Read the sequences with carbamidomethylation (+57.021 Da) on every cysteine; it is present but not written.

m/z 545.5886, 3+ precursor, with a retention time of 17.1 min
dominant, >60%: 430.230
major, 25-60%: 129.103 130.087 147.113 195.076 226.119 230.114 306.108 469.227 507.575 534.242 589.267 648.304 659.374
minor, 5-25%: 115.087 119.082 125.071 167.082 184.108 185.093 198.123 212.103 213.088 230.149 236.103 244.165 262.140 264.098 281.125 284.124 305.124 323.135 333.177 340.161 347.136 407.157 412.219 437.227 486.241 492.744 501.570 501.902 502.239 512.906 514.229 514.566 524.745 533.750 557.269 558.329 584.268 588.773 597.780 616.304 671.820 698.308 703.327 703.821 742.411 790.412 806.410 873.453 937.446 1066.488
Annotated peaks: 129.103 is y1-H2O; 130.087 is y1-NH3; 147.113 is y1; 184.108 is a2; 195.076 is b2-NH3; 198.123 is internal-PQ-CO; 212.103 is b2; 226.119 is internal-PQ; 230.114 is internal-QT; 230.149 is internal-TK; 262.140 is y2; 284.124 is internal-PAD; 323.135 is b3-NH3; 333.177 is y3; 340.161 is b3; 412.219 is y4-H2O; 430.230 is y4; 437.227 is y8-CH4SO(2+); 469.227 is y8(2+); 507.575 is y13(3+); 524.745 is y9-H2O(2+); 533.750 is y9(2+); 558.329 is y5; 584.268 is internal-PQTQE; 588.773 is y10-H2O(2+); 589.267 is y10-NH3(2+); 597.780 is y10(2+); 616.304 is y11-CH4SO(2+); 648.304 is y11(2+); 659.374 is y6; 698.308 is b6; 703.327 is y12-H2O(2+); 703.821 is y12-NH3(2+); 790.412 is y7; 873.453 is y8-CH4SO; 937.446 is y8; 1066.488 is y9
Sequence: NPQTQEM[Oxidation]MTKPADK
Confidence in the match: 0.60
Runners-up: NPQTQEMM[Oxidation]TKPADK [0.40]
From protein: Histone family protein DNA-binding protein (Pden_0405, A1AZ25); Protein positions: 70-83; Measured neutral mass: 1633.744 Da

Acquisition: This sample is of Paracoccus denitrificans PD1222 origin. The sample: strain: PD1222; material: cells; time: mid-exponential phase; extract: SDS lysate, tryptic peptides (SP3). The proteins had been digested by trypsin. Which instrument? Q Exactive.